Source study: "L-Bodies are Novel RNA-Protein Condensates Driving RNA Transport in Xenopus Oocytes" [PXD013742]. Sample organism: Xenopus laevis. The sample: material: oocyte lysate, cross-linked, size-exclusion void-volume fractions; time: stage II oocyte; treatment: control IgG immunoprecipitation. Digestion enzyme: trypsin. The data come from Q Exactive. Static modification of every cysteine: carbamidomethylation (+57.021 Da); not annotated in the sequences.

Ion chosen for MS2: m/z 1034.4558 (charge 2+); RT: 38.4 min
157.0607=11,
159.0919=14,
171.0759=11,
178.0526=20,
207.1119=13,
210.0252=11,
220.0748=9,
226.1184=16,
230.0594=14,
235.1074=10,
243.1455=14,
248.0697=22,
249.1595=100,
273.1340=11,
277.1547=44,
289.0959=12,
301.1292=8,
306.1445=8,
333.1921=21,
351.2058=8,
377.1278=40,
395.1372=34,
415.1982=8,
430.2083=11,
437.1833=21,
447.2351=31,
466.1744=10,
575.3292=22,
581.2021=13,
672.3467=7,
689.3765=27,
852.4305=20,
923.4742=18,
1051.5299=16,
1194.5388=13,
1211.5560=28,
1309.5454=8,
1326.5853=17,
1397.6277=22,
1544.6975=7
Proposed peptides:
#1 YICSFADCGAAYNKNWK (almost certain, 99%)
Chemical formula: C92H130N24O27S2 | Error: -0.4 ppm | Intensity explained: 86% | Cleavages seen: 13 of 16 | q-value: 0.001
Peak labels: 333.1921: y2; 447.2351: y3; 575.3292: y4; 689.3765: y5; 852.4305: y6; 923.4742: y7; 1051.5299: y9; 1211.5560: y10; 1326.5853: y11; 1397.6277: y12; 1544.6975: y13; 277.1547: b2; 437.1833: b3; 430.2083: y3-NH3; 672.3467: y5-NH3; 1194.5388: y10-NH3; 249.1595: a2; 207.1119: internal SF-CO; 220.0748: internal CS-CO; 230.0594: internal CS-H2O; 235.1074: internal SF; 243.1455: internal NK; 248.0697: internal CS; 273.1340: internal NW-CO; 289.0959: internal CGA; 301.1292: internal NW; 306.1445: internal SFA; 377.1278: internal CSF-H2O; 395.1372: internal CSF; 466.1744: internal CSFA; 159.0919: imm W